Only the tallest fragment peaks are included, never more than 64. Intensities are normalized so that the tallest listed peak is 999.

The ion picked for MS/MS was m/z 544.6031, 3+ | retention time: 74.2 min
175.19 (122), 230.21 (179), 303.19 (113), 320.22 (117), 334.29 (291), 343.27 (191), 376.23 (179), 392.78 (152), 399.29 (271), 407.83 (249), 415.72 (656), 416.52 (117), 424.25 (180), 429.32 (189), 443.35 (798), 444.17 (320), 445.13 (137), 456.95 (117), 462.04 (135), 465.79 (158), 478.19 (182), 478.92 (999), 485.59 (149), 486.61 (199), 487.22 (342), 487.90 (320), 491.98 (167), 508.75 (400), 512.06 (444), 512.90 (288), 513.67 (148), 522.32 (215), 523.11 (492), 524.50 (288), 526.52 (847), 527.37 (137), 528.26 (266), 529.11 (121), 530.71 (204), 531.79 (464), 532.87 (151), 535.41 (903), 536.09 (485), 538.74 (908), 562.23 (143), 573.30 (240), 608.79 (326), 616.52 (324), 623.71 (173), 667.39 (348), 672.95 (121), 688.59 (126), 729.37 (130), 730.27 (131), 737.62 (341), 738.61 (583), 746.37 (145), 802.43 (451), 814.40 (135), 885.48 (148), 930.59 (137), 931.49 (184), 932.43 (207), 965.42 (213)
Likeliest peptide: [TMT6plex]-GHGGEYGEEALQR (prob. 99%)
Mods: a TMT 6/10/11-plex tag on the N-terminus; Formula: C66[13C]4H107N20[15N]O24; Precursor error: -1.7 ppm; Share of listed intensity explained: 29%; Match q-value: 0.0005; Neutral mass: 1630.787 Da; Specificity: one end was not made by the enzyme; Order not shown by the fragments: G1-H2, G3-E5, G7-E8
Explained peaks: 175.19 y1+; 303.19 y2+; 334.29 b5++; 399.29 y3-NH3+; 415.72 b6++; 424.25 b2+; 487.22 y4+; 508.75 b8++; 538.74 parent-H2O+++; 573.30 b9++; 608.79 b10++; 616.52 y5+; 667.39 b5+; 729.37 b12++; 802.43 y7+; 965.42 y8+

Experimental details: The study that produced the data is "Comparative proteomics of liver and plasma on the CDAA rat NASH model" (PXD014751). Sample origin: Rattus norvegicus. The sample: strain: Han Wistar (RjHan:WI); time: 12 weeks on diet; diet: CDAA and CSAA animals mixed in one TMT plex. Protein digestion was performed with trypsin. Acquisition: CID on Orbitrap Fusion Lumos. The fragment scans are low resolution (about ±0.5 m/z).